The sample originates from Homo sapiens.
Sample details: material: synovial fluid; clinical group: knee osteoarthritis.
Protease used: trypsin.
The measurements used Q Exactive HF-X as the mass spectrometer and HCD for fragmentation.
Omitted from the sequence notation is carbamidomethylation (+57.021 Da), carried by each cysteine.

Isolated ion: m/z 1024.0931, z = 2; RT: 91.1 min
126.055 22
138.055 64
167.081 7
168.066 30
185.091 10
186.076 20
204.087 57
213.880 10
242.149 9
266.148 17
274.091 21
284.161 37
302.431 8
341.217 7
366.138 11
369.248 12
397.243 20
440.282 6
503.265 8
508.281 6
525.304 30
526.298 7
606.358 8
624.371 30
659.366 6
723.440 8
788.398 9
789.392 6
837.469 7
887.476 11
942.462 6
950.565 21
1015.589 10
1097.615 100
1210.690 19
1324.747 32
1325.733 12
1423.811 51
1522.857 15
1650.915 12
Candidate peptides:
  PSVLQVVNLPIVERPVCK [50%]
  PSVLQVVNLPLVERPVCK [50%]
Precursor neutral mass: 2046.172 Da
Identified fragments for the first candidate: 167.081: b2-H2O, 185.091: b2, 242.149: int. LQ, 266.148: b3-H2O, 284.161: b3, 341.217: int. VLQ, 369.248: a4, 397.243: b4, 503.265: y4, 508.281: b5-NH3, 525.304: b5, 606.358: b6-H2O, 624.371: b6, 659.366: y5, 723.440: b7, 788.398: y6, 837.469: b8, 887.476: y7, 950.565: b9, 1015.589: precursor-NH3 2+, 1097.615: y9, 1210.690: y10, 1324.747: y11, 1423.811: y12, 1522.857: y13, 1650.915: y14